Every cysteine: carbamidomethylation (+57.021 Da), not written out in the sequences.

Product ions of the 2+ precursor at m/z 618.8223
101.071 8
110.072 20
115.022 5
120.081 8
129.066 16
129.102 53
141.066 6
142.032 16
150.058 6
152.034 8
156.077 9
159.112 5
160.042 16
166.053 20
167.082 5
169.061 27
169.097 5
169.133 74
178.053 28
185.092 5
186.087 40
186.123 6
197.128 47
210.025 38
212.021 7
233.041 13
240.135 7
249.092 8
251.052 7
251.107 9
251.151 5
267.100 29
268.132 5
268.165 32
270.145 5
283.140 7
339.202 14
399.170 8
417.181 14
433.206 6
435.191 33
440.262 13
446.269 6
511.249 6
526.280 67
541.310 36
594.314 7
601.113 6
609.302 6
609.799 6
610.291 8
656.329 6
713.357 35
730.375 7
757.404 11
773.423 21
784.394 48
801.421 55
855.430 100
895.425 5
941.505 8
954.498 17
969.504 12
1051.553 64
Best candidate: GQPVAAGDTPAPR
Match confidence: 99%
Calculated monoisotopic mass: 1235.6258 Da | Precursor error: +3.4 ppm | Bond coverage: 7 of 12 | Source protein: RRP12-like protein (RRP12, Q5JTH9) | Species: Homo sapiens | Precursor neutral mass: 1235.630 Da | Residues whose order the peaks leave open: G1-Q2, G7-D8, P10-R13
Fragment ions: 440.262 -> y4, 541.310 -> y5 +T, 713.357 -> y7 +GD, 784.394 -> y8 +A, 855.430 -> y9 +A, 954.498 -> y10 +V, 1051.553 -> y11 +P, 526.280 -> y11(2+), 186.087 -> b2 +GQ, 283.140 -> b3 +P, 169.061 -> b2-NH3, 268.165 -> internal PVA, 270.145 -> internal TPA, 339.202 -> internal PVAA, 511.249 -> internal PVAAGD, 101.071 -> imm(Q)

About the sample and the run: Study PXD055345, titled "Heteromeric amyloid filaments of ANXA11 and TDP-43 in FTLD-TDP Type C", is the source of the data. The sample was taken from Homo sapiens. Recorded for this sample: material: prefrontal cortex, sarkosyl-insoluble filament extract; clinical group: FTLD-TDP type C; extract: sarkosyl-insoluble, chymotrypsin digest; fraction: 1. Digestion protease: chymotrypsin. Recorded with HCD fragmentation (instrument: Q Exactive Plus).